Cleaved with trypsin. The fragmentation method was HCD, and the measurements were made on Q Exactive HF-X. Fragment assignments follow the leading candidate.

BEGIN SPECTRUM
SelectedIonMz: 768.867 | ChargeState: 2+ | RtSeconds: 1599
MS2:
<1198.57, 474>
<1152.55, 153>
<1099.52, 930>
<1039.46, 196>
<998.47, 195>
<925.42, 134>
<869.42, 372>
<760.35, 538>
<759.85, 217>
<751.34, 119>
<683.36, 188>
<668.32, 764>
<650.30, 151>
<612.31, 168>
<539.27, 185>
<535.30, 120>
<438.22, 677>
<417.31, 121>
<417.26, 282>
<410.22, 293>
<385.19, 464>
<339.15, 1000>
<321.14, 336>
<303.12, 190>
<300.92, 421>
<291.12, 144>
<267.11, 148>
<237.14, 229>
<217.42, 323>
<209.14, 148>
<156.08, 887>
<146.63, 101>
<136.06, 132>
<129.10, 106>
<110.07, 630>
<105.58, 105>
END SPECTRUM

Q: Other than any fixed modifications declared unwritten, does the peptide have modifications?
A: No, nothing to report.

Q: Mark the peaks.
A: 156.08 = y1, 385.19 = y3, 612.31 = y6, 683.36 = y7, 869.42 = y9, 998.47 = y10, 1099.52 = y11, 668.32 = y13++, 339.15 = b3, 438.22 = b4, 539.27 = b5, 925.42 = b9, 1039.46 = b11, 1152.55 = b12, 267.11 = y2-NH3, 321.14 = b3-H2O, 650.30 = b6-H2O, 410.22 = a4, 759.85 = parent-H2O++, 760.35 = parent-NH3++, 209.14 = internal-HV-CO, 237.14 = internal-HV, 110.07 = imm(H)

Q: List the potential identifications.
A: NSHVTEGEAGGITQH - 0.99

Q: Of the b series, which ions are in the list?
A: b3, b4, b5, b9, b11 and b12.

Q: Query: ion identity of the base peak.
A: What appears at m/z 339.15 is b3, namely the first 3 residues (NSH), charge 1+.